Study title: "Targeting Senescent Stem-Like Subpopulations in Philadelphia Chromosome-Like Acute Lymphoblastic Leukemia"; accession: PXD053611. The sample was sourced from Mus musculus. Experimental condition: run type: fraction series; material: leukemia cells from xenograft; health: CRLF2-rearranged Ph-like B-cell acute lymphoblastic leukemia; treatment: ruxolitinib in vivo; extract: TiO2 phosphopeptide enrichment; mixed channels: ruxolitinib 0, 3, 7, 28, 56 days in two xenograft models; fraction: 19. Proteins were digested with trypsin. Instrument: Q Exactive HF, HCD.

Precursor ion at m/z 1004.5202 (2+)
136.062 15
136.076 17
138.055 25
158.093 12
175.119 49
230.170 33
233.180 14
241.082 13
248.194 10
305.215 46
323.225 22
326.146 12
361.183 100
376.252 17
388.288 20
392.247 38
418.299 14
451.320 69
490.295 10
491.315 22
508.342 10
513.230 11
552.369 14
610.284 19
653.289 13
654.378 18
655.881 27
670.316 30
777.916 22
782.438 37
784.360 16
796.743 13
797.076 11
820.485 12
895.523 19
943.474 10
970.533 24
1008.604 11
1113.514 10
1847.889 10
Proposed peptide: (tmtpro)-SVYQLLSENPPDGER, 0.99
Chemical formula: C81[13C]7H139N21[15N]2O30 | Error: +1.2 ppm | Bonds covered: 10 of 14 | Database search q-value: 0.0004 | Organism: Mus musculus
What each peak is:
175.119  y1
361.183  y3
670.316  y6
784.360  y7
1113.514  y10
392.247  b1
491.315  b2
654.378  b3
782.438  b4
895.523  b5
1008.604  b6
158.093  y1-NH3
653.289  y6-NH3
136.076  imm(Y)
305.215  intact tag